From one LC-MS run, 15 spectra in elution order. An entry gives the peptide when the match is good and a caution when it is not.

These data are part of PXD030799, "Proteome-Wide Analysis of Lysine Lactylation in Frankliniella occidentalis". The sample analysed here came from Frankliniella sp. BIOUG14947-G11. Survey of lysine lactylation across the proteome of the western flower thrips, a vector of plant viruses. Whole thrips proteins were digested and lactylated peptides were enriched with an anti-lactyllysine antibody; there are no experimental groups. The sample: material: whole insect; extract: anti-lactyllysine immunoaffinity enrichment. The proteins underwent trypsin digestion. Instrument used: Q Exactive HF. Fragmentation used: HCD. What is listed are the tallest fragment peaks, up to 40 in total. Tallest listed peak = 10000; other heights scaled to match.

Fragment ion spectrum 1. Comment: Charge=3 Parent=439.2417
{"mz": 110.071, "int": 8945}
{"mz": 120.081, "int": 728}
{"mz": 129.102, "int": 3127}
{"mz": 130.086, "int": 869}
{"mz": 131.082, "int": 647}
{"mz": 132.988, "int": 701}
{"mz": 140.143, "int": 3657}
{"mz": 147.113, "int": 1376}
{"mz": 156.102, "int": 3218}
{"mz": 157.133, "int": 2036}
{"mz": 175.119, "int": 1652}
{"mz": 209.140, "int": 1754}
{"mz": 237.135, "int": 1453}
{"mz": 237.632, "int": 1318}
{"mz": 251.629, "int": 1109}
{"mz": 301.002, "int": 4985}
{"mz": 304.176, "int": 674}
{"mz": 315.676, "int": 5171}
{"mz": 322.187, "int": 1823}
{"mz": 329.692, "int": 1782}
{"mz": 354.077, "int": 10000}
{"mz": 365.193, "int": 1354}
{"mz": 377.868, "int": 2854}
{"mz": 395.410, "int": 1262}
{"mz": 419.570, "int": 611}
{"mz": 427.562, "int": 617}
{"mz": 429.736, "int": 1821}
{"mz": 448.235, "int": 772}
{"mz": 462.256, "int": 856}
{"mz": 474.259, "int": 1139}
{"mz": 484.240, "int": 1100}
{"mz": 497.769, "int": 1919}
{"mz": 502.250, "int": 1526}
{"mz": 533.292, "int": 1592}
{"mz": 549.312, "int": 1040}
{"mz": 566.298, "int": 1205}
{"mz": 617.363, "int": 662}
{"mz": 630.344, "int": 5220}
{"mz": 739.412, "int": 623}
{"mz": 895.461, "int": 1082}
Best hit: ALHVAGHPAK(+72.02)DK
Estimated confidence: 90%
Lower-ranked matches: none close
Explained intensity: 55% | Order taken from the database: A1-L2, A5-G6, K10-D11
Fragment assignments: 147.11 y1 | 462.26 y3 | 533.29 y4 | 630.34 y5 | 315.68 y5++ | 895.46 y8 | 448.24 y8++ | 497.77 y9++ | 566.30 y10++ | 377.87 y10+++ | 322.19 b3 | 549.31 b6 | 129.10 y1-H2O | 130.09 y1-NH3 | 304.18 b3-H2O | 157.13 a2 | 209.14 internal HV-CO | 237.14 internal HV | 365.19 internal HVAG | 484.24 internal PAK(+72.02)D | 110.07 immonium H

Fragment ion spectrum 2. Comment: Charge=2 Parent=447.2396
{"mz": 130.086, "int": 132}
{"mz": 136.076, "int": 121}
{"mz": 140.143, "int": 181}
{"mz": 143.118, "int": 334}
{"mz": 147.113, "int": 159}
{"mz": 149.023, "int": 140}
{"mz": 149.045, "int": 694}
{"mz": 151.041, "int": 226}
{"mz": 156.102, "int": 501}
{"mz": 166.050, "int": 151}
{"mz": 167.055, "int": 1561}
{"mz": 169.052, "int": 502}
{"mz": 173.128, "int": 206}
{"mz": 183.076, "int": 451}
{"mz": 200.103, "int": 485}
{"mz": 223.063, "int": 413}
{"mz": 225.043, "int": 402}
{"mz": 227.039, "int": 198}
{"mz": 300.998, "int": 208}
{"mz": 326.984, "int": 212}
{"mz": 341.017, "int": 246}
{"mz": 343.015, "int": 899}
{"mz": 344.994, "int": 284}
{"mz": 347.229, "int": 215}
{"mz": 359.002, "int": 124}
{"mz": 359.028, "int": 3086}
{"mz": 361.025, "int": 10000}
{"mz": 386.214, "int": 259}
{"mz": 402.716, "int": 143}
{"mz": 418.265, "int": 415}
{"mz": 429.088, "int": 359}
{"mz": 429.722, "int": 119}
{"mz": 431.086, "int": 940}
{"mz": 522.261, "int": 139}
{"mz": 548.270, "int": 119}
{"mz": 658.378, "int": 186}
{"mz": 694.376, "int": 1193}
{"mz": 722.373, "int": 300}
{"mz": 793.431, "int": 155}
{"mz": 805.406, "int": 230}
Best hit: AQFEAK(+72.02)K
Estimated confidence: 40%
Lower-ranked matches: none close
Fragment assignments: 147.11 y1 | 347.23 y2 | 418.27 y3 | 694.38 y5 | 200.10 b2 | 130.09 y1-NH3 | 805.41 y6-NH3 | 402.72 y6-H2O++ | 183.08 b2-NH3

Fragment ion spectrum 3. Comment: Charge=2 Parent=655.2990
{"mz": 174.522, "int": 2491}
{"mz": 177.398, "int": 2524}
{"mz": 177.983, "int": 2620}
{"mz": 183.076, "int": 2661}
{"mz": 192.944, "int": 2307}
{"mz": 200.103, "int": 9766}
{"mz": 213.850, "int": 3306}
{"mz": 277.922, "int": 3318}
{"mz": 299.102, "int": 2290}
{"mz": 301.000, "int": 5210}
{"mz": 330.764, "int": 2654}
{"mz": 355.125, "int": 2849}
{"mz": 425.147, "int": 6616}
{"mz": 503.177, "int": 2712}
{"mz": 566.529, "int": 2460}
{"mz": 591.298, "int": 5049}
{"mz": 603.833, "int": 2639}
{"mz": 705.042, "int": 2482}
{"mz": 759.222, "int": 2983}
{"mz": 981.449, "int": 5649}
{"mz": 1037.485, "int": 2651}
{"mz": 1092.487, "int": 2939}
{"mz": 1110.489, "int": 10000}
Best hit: AQENFEK(+58.01)EEK
Estimated confidence: 35%
Lower-ranked matches: none close
Fragment assignments: 591.30 y4 | 981.45 y7 | 1110.49 y8 | 200.10 b2 | 1092.49 y8-H2O | 183.08 b2-NH3

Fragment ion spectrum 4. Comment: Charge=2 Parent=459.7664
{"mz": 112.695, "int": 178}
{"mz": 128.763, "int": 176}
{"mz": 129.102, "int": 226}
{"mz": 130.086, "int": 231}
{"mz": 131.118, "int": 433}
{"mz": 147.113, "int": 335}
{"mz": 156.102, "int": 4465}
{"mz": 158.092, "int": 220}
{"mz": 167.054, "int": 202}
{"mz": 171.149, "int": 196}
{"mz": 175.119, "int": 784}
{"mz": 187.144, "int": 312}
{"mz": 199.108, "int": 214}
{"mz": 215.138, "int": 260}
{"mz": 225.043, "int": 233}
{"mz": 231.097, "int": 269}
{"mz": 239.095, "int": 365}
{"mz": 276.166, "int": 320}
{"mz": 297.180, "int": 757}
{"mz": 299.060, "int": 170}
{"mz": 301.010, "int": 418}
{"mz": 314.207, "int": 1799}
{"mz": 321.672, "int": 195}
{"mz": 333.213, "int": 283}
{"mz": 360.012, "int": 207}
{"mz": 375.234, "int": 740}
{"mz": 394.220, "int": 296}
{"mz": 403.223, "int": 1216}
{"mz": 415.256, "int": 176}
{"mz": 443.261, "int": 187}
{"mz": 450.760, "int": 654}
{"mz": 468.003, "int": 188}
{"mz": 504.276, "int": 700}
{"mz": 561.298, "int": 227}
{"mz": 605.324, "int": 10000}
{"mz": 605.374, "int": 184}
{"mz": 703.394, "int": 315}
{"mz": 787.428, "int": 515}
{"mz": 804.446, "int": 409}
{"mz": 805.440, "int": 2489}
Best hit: LK(+72.02)TEVTR
Estimated confidence: 75%
Lower-ranked matches: none close
Fragment assignments: 175.12 y1 | 276.17 y2 | 375.23 y3 | 504.28 y4 | 605.32 y5 | 805.44 y6 | 403.22 y6++ | 314.21 b2 | 415.26 b3 | 158.09 y1-NH3 | 787.43 y6-H2O | 394.22 y6-H2O++ | 297.18 b2-NH3 | 450.76 parent-H2O++ | 231.10 internal TE

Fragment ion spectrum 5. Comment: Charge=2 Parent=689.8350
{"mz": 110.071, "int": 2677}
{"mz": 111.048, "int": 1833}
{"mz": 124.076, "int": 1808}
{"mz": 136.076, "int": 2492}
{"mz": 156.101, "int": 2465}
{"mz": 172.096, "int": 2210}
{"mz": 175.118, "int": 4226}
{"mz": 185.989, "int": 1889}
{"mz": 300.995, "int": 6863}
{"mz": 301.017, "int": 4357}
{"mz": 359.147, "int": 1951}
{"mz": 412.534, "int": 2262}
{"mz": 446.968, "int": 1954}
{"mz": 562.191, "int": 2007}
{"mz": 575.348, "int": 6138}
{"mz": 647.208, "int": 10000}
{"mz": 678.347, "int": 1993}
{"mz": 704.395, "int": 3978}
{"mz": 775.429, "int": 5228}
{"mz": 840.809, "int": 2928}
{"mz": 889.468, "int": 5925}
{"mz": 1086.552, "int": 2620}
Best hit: EVNM(+15.99)NAESLK(+72.02)R
Estimated confidence: 85%
Lower-ranked matches: none close
Explained intensity: 36% | Order taken from the database: E1-M4, S8-K10
Fragment assignments: 175.12 y1 | 575.35 y4 | 704.40 y5 | 775.43 y6 | 889.47 y7 | 1086.55 y9-CH4SO

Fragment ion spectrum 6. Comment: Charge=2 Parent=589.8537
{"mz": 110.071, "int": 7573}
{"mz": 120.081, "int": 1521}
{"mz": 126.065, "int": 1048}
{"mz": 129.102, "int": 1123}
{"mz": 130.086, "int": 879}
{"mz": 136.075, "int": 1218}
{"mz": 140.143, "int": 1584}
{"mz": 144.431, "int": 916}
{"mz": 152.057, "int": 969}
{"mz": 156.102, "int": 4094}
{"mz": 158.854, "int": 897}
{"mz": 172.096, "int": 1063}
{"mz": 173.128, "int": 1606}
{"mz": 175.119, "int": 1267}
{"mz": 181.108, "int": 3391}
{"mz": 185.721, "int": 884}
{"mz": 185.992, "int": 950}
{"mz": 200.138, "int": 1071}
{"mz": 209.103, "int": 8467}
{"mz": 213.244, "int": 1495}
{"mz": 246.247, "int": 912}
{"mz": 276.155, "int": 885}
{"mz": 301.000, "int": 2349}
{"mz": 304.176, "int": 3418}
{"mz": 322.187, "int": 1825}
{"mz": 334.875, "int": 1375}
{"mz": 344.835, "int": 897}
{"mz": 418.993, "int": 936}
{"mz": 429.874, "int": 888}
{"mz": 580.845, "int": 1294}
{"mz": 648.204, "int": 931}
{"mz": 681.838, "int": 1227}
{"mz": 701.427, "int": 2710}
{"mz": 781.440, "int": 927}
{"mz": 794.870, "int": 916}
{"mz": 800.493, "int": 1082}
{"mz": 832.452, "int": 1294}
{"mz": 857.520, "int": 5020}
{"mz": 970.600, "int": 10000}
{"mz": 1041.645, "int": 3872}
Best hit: HALGVIVNK(+72.02)R
Estimated confidence: 85%
Lower-ranked matches: none close
Explained intensity: 59% | Order taken from the database: I6-K9
Fragment assignments: 175.12 y1 | 701.43 y5 | 800.49 y6 | 857.52 y7 | 970.60 y8 | 1041.65 y9 | 209.10 b2 | 322.19 b3 | 304.18 b3-H2O | 181.11 a2 | 580.85 parent-H2O++ | 110.07 immonium H

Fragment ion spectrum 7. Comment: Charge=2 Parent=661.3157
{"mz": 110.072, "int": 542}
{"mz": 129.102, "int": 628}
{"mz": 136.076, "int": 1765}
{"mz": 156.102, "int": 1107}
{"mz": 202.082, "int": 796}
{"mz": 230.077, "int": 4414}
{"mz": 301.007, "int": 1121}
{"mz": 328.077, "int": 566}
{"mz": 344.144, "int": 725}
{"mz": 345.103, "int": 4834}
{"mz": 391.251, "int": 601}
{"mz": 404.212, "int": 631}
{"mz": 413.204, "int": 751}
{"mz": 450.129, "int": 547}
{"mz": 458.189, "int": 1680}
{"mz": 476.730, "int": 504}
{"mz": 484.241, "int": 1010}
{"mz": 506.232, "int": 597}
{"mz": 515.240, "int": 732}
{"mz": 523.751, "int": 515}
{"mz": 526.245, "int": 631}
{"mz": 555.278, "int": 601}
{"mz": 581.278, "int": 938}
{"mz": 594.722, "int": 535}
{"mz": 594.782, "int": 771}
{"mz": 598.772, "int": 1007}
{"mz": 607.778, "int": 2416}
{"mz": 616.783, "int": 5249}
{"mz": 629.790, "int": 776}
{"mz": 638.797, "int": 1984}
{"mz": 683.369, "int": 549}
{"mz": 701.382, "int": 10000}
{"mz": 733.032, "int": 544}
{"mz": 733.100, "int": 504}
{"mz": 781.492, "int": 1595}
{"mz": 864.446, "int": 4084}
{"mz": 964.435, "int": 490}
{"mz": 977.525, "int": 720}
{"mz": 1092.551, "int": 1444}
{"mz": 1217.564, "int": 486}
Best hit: NDDLYPK(+72.02)DAAK
Estimated confidence: 90%
Lower-ranked matches: none close
Explained intensity: 59% | Order taken from the database: N1-D2, P6-K7, D8-K11
Fragment assignments: 404.21 y4 | 701.38 y6 | 864.45 y7 | 977.53 y8 | 1092.55 y9 | 230.08 b2 | 345.10 b3 | 458.19 b4 | 129.10 y1-H2O | 683.37 y6-H2O | 328.08 b3-NH3 | 202.08 a2 | 344.14 internal DDL | 413.20 internal PK(+72.02)D | 484.24 internal PK(+72.02)DA | 555.28 internal PK(+72.02)DAA | 136.08 immonium Y

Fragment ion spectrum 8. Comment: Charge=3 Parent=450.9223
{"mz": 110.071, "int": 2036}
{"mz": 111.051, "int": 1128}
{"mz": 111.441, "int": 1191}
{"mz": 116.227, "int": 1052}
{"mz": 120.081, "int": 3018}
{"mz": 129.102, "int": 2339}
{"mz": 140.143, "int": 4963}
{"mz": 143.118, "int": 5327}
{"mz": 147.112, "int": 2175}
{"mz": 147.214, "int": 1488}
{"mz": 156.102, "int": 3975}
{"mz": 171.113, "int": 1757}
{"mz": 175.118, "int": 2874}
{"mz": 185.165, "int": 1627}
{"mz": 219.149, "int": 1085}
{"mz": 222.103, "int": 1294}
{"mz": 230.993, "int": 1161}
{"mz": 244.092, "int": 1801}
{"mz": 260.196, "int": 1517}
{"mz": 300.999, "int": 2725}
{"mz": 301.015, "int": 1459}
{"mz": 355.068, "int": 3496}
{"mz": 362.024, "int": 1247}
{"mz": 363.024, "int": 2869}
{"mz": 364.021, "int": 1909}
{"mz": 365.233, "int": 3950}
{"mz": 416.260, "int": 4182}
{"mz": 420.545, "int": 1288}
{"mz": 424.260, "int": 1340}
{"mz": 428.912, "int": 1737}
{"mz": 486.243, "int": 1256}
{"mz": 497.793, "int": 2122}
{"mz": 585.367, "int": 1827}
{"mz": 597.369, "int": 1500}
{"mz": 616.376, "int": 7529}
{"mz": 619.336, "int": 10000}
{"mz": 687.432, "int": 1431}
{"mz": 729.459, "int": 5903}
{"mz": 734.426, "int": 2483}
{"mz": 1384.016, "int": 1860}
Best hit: IGADFLHK(+72.02)HLK
Estimated confidence: 90%
Lower-ranked matches: none close
Explained intensity: 36% | Order taken from the database: A3-D4, K8-H9
Fragment assignments: 147.11 y1 | 260.20 y2 | 597.37 y4 | 734.43 y5 | 424.26 y6++ | 497.79 y7++ | 619.34 y10++ | 171.11 b2 | 129.10 y1-H2O | 143.12 a2 | 244.09 internal GAD | 110.07 immonium H | 120.08 immonium F

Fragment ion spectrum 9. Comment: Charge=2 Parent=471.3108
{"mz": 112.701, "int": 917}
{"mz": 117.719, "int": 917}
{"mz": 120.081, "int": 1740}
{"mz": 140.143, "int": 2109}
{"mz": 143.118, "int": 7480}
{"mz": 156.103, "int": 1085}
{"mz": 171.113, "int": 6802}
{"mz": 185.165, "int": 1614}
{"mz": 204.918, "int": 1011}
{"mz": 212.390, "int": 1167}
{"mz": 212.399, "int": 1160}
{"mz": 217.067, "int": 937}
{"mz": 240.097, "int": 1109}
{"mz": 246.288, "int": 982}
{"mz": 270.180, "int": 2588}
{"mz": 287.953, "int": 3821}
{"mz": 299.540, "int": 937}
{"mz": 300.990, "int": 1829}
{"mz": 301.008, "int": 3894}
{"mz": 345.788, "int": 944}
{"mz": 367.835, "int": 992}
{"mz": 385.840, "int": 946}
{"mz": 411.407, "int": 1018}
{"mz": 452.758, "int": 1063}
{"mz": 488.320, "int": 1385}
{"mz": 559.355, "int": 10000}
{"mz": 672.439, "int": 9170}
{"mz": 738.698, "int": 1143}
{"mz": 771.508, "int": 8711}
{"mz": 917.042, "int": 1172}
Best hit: AVVLAK(+72.02)LR
Estimated confidence: 90%
Lower-ranked matches: none close
Explained intensity: 59% | Order taken from the database: A1-V2, K6-R8
Fragment assignments: 488.32 y3 | 559.36 y4 | 672.44 y5 | 771.51 y6 | 171.11 b2 | 270.18 b3 | 143.12 a2

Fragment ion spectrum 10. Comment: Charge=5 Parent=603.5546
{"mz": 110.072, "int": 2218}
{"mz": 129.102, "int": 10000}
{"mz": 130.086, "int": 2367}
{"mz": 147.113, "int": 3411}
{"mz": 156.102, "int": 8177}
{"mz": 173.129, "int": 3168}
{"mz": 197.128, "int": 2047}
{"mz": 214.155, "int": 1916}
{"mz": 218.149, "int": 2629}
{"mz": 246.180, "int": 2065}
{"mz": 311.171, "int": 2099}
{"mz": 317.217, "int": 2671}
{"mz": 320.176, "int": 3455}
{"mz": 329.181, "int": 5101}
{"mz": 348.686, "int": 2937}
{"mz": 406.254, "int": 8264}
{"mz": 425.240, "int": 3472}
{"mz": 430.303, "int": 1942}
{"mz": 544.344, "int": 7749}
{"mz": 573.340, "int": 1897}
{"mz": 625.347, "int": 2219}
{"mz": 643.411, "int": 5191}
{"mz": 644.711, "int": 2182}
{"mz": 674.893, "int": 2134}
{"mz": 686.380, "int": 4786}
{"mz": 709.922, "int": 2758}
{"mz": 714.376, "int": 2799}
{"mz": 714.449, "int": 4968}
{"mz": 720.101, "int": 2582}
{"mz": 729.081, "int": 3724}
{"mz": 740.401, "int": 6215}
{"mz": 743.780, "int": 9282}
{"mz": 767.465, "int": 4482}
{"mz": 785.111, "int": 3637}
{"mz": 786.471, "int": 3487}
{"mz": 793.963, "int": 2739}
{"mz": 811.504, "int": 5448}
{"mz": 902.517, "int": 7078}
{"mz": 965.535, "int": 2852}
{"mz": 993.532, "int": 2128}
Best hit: QIK(+72.02)NTGAALLKPQKPLKDDAPAVNLAVK
Estimated confidence: 80%
Lower-ranked matches: none close
Fragment assignments: 147.11 y1 | 246.18 y2 | 317.22 y3 | 430.30 y4 | 544.34 y5 | 643.41 y6 | 714.45 y7 | 811.50 y8 | 406.25 y8++ | 902.52 y17++ | 644.71 y18+++ | 720.10 y20+++ | 743.78 y21+++ | 767.47 y22+++ | 786.47 y23+++ | 329.18 b5++ | 714.38 b6 | 129.10 y1-H2O | 130.09 y1-NH3 | 425.24 b3-NH3 | 320.18 b5-H2O++ | 348.69 b6-H2O++ | 214.16 a2 | 686.38 a6

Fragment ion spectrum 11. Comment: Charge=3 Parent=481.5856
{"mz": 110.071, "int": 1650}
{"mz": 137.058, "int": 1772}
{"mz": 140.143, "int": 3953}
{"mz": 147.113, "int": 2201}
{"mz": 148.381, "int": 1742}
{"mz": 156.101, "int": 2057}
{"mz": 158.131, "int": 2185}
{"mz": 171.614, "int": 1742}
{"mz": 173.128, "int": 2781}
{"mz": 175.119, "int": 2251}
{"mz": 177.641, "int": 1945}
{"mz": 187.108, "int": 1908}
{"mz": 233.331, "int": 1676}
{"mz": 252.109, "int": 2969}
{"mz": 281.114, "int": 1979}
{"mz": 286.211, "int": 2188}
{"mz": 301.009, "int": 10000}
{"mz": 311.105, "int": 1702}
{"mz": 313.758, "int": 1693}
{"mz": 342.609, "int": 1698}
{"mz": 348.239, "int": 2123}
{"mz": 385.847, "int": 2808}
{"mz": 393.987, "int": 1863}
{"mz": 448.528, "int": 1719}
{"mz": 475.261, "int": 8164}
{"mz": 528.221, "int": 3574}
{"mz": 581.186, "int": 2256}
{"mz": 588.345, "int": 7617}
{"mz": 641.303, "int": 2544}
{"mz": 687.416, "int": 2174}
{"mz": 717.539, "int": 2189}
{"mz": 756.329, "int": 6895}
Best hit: HNFEIDVLNK(+58.01)R
Estimated confidence: 75%
Lower-ranked matches: none close
Fragment assignments: 175.12 y1 | 475.26 y3 | 588.35 y4 | 687.42 y5 | 252.11 b2 | 528.22 b4 | 641.30 b5 | 756.33 b6 | 110.07 immonium H

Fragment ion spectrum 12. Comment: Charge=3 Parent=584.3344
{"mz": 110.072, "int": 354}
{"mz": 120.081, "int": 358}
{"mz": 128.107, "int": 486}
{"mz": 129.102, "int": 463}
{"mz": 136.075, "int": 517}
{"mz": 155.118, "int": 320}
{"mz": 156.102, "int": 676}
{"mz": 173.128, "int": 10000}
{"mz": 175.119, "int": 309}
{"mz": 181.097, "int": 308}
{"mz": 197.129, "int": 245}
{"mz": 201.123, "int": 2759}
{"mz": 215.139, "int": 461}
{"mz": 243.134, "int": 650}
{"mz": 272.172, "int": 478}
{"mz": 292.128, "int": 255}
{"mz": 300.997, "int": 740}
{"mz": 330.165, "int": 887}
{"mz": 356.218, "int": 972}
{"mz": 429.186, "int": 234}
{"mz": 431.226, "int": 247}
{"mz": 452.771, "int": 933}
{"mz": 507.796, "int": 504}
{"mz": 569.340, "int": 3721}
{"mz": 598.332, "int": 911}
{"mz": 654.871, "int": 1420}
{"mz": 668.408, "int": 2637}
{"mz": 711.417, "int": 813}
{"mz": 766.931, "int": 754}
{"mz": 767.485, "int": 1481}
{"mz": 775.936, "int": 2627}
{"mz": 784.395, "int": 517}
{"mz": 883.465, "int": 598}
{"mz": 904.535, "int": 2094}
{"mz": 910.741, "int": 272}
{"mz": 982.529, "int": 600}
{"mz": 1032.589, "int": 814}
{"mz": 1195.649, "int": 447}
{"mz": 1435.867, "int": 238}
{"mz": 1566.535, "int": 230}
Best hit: TVELLYQHVVPK(+72.02)PR
Estimated confidence: 85%
Lower-ranked matches: none close
Explained intensity: 81% | Order taken from the database: T1-V2, H8-V9, P11-K12
Fragment assignments: 175.12 y1 | 272.17 y2 | 569.34 y4 | 668.41 y5 | 904.54 y7 | 452.77 y7++ | 1032.59 y8 | 1195.65 y9 | 598.33 y9++ | 654.87 y10++ | 711.42 y11++ | 775.94 y12++ | 201.12 b2 | 330.17 b3 | 766.93 y12-H2O++ | 173.13 a2 | 197.13 internal VP | 215.14 internal EL-CO | 243.13 internal EL | 292.13 internal YQ | 356.22 internal ELL | 429.19 internal YQH | 110.07 immonium H | 136.08 immonium Y

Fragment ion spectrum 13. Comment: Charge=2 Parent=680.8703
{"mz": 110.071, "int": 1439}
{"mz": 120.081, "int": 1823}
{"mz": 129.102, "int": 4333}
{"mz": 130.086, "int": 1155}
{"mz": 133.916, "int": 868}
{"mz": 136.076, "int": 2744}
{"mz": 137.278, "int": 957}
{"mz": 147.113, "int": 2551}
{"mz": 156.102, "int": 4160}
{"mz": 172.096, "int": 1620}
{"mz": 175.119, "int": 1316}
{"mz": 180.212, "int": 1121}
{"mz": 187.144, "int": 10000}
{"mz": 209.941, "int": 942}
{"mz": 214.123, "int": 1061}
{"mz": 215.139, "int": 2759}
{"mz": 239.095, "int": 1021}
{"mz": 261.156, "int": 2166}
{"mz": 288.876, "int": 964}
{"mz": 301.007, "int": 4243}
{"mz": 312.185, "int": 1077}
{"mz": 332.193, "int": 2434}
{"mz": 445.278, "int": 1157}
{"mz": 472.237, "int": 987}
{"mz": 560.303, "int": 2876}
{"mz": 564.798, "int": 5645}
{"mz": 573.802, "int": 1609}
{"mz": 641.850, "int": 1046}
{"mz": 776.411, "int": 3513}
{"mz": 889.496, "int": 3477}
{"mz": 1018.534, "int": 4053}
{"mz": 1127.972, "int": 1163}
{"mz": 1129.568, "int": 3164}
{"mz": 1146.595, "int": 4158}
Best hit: TLQELDNK(+72.02)LSK
Estimated confidence: 80%
Lower-ranked matches: none close
Fragment assignments: 147.11 y1 | 776.41 y6 | 889.50 y7 | 1018.53 y8 | 1146.60 y9 | 573.80 y9++ | 215.14 b2 | 472.24 b4 | 129.10 y1-H2O | 130.09 y1-NH3 | 1129.57 y9-NH3 | 564.80 y9-H2O++ | 187.14 a2

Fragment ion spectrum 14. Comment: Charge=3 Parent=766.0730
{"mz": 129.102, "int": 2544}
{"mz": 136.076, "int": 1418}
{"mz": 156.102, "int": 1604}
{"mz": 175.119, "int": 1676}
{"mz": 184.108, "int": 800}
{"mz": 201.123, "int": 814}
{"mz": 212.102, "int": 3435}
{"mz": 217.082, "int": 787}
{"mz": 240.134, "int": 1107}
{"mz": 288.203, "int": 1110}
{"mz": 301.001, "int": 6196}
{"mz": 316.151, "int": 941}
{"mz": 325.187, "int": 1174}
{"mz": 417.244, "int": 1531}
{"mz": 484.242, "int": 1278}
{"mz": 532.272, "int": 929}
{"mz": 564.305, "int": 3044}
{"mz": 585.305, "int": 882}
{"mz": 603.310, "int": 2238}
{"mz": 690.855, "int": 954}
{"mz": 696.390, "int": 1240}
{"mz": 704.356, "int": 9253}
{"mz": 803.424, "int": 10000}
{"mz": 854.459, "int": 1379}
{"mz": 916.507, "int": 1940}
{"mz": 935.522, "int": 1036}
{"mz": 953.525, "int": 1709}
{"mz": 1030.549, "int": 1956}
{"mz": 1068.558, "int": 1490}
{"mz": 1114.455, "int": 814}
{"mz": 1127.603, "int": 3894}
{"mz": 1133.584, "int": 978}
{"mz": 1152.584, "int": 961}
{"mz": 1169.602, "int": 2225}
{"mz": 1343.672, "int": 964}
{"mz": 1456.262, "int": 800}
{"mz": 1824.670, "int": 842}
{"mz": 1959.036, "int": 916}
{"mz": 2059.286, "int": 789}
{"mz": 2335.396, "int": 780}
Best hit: EKPDK(+72.02)ALVDTPNIVTADELR
Estimated confidence: 85%
Lower-ranked matches: none close
Explained intensity: 77% | Order taken from the database: E1-L7
Fragment assignments: 175.12 y1 | 288.20 y2 | 417.24 y3 | 532.27 y4 | 603.31 y5 | 704.36 y6 | 803.42 y7 | 916.51 y8 | 1030.55 y9 | 1127.60 y10 | 564.31 y10++ | 1343.67 y12 | 854.46 b7 | 953.53 b8 | 1068.56 b9 | 1169.60 b10 | 585.31 b10++ | 690.86 b12++ | 240.13 b2-H2O | 935.52 b8-H2O | 1152.58 b10-NH3 | 184.11 internal PN-CO | 201.12 internal VT | 212.10 internal PN | 217.08 internal DT | 316.15 internal DK(+72.02) | 325.19 internal PNI | 484.24 internal PDK(+72.02)A | 696.39 internal PDK(+72.02)ALV

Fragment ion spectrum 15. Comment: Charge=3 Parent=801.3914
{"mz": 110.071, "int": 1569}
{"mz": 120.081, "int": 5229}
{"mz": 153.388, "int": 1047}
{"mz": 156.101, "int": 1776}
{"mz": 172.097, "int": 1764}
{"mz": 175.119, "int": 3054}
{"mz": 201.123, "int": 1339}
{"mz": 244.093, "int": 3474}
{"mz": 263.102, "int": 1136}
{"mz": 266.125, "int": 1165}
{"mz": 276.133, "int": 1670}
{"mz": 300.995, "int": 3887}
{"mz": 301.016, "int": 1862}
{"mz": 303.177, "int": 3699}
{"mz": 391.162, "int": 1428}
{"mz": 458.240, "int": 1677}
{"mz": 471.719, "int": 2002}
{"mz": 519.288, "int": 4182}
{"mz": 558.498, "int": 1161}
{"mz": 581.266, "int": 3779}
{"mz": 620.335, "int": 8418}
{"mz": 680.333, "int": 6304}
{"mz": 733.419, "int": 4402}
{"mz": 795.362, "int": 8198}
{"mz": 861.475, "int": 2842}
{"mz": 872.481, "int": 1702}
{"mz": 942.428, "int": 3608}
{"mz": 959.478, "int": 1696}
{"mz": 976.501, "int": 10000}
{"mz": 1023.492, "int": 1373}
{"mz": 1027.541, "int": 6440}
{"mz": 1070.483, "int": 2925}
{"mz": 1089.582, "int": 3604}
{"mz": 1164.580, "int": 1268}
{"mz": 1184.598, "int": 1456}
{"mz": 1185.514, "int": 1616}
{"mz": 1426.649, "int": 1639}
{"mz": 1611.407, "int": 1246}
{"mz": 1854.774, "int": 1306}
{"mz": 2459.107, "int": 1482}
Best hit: HQESVVDFQDQIDQ(+0.98)LTK(+86.04)QR as its M+1 isotope
Estimated confidence: 55%
Lower-ranked matches: HQESVVDFQDQ(+0.98)IDQLTK(+86.04)QR as its M+1 isotope, probability 25%; HQESVVDFQDQIDQLTK(+86.04)QR as its M+2 isotope, probability 5%
The 1 Da shift has two readings: isotope or deamidation.
Fragment assignments for the leading candidate: 175.12 y1 | 303.18 y2 | 266.13 b2 | 581.27 b5 | 680.33 b6 | 795.36 b7 | 942.43 b8 | 471.72 b8++ | 1070.48 b9 | 1185.51 b10 | 1426.65 b12 | 391.16 internal DFQ | 110.07 immonium H | 120.08 immonium F